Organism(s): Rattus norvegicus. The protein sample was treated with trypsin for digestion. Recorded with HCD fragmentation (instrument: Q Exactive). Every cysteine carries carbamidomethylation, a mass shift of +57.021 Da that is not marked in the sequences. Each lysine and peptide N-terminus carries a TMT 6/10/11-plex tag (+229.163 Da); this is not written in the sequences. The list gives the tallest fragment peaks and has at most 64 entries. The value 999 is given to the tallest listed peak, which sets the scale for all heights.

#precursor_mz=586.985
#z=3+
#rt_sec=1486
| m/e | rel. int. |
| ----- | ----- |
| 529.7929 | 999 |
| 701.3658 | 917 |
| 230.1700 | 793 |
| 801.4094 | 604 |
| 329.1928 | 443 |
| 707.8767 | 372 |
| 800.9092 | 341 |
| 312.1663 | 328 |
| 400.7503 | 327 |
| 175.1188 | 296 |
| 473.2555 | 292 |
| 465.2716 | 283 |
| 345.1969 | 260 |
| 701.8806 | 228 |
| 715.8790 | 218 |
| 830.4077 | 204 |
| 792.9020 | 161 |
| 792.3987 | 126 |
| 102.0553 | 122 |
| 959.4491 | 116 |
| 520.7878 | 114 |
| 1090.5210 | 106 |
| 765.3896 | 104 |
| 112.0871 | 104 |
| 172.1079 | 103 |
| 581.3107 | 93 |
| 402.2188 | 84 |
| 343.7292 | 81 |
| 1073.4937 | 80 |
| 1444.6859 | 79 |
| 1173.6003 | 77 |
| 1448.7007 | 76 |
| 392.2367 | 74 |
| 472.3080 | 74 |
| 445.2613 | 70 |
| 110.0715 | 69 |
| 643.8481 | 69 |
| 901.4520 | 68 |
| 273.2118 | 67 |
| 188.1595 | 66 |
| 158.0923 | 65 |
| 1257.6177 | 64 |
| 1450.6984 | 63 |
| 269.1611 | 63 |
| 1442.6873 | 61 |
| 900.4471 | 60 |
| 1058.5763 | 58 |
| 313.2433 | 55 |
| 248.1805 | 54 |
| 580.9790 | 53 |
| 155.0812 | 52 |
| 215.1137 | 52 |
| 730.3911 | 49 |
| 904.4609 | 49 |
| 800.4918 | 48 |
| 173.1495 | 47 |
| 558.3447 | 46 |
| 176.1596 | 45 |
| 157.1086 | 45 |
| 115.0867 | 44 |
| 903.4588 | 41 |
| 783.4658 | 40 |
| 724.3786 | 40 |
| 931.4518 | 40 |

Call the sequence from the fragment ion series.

The precursor at m/z 586.985 with charge 3+ has a neutral mass of 1757.933 Da.

In the y series, reading runs from the C-terminus and begins at water plus a proton (19.018):
y1 175.1188: +156.1010 = R
y3 329.1928: +154.0740 = tentatively G + P, order unknown
y5 800.4918: +471.2990 = tentatively K(+229.16) + N, order unknown
y7 1058.5763: +258.0845 = a mass that would fit E + E
y8 1173.6003: +115.0240 = D
What remains between the final y ion and the whole peptide (MH+)? 585.34 = an unresolved gap

b ladder, starting at 1.007 for a proton, read from the N-terminus:
b1 345.1969: +344.1896 = D with the terminal +229.16
b2 402.2188: +57.0219 = G
b3 473.2555: +71.0367 = A
b5 701.3658: +228.1103 = tentatively D + L/I, or E + V, or M + P, order unknown
b6 830.4077: +129.0419 = E
b7 959.4491: +129.0414 = E
b8 1073.4937: +114.0446 = N

From b 473.2555, y 1173.6003 and the neutral mass: 113.09 = L/I
From b 1073.4937, y 329.1928 and the neutral mass: 357.26 = K(+229.16)

Sequence with mass gaps: DGALDEENK{154.0740}R. Read L as L or I.

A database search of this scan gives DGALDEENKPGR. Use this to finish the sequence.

- PG: calculated 154.074, observed 154.0740
The whole peptide comes to 1757.931 Da, against 1757.933 measured.

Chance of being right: 0.99
Labelled peaks: imm. E = 102.06 | imm. R-17 = 112.09 | internal PG = 155.08 | y1-18 = 157.11 | y1-17 = 158.09 | y1 = 175.12 | y2-17 = 215.11 | intact tag = 230.17 | y3-17 = 312.17 | y3 = 329.19 | y4^2 = 343.73 | b1 = 345.20 | y5-17^2 = 392.24 | y5^2 = 400.75 | b2 = 402.22 | a3 = 445.26 | y6^2 = 465.27 | internal NK = 472.31 | b3 = 473.26 | y7-18^2 = 520.79 | y7^2 = 529.79 | p-18^3 = 580.98 | p-17^3 = 581.31 | y9^2 = 643.85 | b5 = 701.37 | y11^2 = 707.88 | b9^2 = 715.88 | internal EENK = 730.39 | y5-17 = 783.47 | y5 = 800.49 | b6 = 830.41 | a7 = 931.45 | b7 = 959.45 | y7 = 1058.58 | b8 = 1073.49 | y8 = 1173.60